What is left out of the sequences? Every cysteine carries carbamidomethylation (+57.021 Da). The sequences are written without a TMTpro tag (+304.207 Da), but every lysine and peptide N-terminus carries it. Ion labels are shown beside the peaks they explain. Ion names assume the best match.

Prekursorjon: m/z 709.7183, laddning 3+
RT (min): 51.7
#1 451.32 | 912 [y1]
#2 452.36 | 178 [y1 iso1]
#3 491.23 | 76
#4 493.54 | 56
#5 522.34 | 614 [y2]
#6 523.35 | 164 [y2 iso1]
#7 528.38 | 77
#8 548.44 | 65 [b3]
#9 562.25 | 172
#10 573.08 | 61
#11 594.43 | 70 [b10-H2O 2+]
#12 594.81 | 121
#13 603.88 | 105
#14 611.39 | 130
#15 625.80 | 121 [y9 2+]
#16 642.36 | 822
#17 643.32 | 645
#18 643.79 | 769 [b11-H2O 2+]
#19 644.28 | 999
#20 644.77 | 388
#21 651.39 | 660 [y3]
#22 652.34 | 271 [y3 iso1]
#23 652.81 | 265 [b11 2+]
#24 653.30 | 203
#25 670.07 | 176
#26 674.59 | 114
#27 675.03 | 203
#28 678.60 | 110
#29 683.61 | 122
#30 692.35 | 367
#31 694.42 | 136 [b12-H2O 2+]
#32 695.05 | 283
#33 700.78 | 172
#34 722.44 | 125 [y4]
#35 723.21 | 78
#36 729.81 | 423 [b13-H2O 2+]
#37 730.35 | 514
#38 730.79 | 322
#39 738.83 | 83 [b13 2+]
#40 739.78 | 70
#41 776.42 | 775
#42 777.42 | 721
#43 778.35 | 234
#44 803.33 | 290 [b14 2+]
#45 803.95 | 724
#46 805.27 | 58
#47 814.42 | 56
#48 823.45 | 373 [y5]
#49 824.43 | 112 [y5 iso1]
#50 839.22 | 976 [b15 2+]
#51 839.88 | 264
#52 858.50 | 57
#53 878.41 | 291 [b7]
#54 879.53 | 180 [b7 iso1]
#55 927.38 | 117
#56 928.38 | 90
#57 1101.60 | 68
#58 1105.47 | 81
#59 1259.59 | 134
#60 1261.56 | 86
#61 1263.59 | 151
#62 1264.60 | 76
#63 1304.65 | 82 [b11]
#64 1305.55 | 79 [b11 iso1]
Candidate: ATADAGSPETVTAEAK, probability 0.90
Monoisotopic mass: 2126.1352 Da | Protein match: Transcription termination factor Rho (rho, A0A291QGB5) | Residues: 161-176 | Protein's organism: Streptomyces formicae | Neutral mass: 2126.133 Da

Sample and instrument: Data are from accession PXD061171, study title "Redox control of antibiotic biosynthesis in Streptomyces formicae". Sample: Streptomyces formicae. The sample: material: whole-cell biomass; medium: SFM agar; time: 5 days growth. Enzyme used for proteolysis: trypsin. Fragmentation by CID; spectra measured on Orbitrap Eclipse. Fragment masses are of low resolution, good to about 0.5 m/z.